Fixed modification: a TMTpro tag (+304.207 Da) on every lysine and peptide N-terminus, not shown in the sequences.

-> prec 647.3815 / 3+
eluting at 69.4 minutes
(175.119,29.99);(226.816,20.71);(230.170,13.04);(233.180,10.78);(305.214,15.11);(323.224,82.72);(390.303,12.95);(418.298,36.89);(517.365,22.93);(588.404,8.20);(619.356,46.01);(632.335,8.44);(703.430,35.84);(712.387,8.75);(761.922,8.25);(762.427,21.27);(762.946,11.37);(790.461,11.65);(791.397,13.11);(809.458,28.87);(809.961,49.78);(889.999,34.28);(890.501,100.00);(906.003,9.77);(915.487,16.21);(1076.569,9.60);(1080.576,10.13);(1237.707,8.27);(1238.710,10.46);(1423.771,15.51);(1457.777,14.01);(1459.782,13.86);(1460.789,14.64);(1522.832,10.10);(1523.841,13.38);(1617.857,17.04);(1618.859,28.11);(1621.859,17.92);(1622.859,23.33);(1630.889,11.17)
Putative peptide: VLAN(deam)PNVASREPLVR
Confidence in the match: outside chance
Next best: LVAN(deam)PNVASREPLVR, outside chance
Two adjacent residues could be the other way round.
Neutral mass: 1939.123 Da
Annotated peaks for the leading candidate: y1 = 175.119, tag ion = 305.214, b2 = 517.365, b3 = 588.404, y11++ = 619.356, b4 = 703.430, y13++ = 712.387, y11 = 1237.707, y11 isotope = 1238.710, y13 = 1423.771

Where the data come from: Proteins were proteolysed with trypsin. Run on Orbitrap Fusion Lumos.